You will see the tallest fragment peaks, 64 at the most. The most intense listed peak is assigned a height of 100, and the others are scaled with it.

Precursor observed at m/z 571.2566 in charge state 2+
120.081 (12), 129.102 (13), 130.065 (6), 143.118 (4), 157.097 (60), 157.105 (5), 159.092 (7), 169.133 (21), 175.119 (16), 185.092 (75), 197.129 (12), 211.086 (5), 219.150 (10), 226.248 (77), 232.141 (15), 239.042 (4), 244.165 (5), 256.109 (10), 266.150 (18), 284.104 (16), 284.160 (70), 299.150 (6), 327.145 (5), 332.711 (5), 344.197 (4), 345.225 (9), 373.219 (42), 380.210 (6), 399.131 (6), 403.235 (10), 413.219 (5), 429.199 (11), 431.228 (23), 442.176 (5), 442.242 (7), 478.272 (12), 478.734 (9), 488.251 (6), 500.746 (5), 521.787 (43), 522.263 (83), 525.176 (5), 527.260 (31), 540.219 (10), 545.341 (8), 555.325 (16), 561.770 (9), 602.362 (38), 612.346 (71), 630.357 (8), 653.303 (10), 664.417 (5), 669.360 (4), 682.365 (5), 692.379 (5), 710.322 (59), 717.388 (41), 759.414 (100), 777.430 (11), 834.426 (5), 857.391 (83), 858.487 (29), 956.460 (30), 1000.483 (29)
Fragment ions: 175.119 -> y1, 232.141 -> y2, 345.225 -> y3, 545.341 -> y5, 602.362 -> y6, 717.388 -> y7, 239.042 -> b2, 327.145 -> b3-H3PO4, 442.176 -> b4-H3PO4, 522.263 -> prec-H3PO4^2+, 159.092 -> W immonium
Assignment: AS[+79.9663]WDGSLIGR (very high)
Modified residues: phosphorylation on S2
Elemental formula: C46H73N14O18P
Calculated mass: 1140.4965 Da
Share of listed intensity explained: 17%
Backbone bonds with an ion: 7 of 9
Observed mass: 1140.499 Da

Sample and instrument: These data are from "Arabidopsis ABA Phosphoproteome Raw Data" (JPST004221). The sample material stems from Arabidopsis thaliana. The study tracks how the Arabidopsis phosphoproteome responds to abscisic acid over time in shoots and roots. Two-week-old wild-type Col-0 seedlings were treated with 50 µM ABA for 0, 15, 30 and 90 min, with three independent biological replicates per condition. Sample conditions: strain: Col-0; genotype: wild type; material: root; treatment: abscisic acid (ABA); dose: 50 µM; time: 0 min; extract: phosphopeptide enrichment (HAMMOC). Digestion was done with trypsin. Instrument used: Q Exactive. Fragmentation used: HCD.